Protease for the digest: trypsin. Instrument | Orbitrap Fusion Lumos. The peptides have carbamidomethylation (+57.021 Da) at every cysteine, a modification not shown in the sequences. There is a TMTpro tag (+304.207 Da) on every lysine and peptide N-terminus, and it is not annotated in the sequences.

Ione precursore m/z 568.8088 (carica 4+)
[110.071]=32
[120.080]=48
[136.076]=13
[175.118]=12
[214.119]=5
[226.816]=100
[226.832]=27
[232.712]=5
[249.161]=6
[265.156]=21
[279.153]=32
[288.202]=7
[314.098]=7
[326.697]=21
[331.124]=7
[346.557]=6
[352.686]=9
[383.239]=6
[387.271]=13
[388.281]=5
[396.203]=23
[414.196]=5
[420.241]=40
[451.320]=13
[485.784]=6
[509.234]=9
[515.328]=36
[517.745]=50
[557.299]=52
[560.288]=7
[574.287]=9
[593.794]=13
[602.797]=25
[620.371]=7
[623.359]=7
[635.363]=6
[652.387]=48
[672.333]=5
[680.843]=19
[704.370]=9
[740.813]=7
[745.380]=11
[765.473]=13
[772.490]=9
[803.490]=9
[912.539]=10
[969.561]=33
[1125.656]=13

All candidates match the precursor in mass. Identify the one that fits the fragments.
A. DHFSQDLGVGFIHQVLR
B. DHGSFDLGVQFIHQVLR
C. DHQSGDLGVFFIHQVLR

The answer is A.

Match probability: 99%
Annotation: 557.30 is b2, 517.75 is b6^2, 120.08 is immonium F, 652.39 is y5, 420.24 is b1, 515.33 is y4, 969.56 is y8, 279.15 is b2^2, 110.07 is immonium H, 602.80 is b8^2, 396.20 is b4^2, 326.70 is y5^2, 680.84 is b10^2, 1125.66 is y10, 387.27 is y3, 593.79 is b8-H2O^2, 765.47 is y6, 175.12 is y1, 912.54 is y7, 574.29 is b7^2, 704.37 is b3, 509.23 is b6-NH3^2, 352.69 is b3^2, 331.12 is int(SQD), 288.20 is y2, 383.24 is y6^2, 635.36 is y5-NH3, 414.20 is int(QDLG), 672.33 is b10-NH3^2, 214.12 is int(GVG)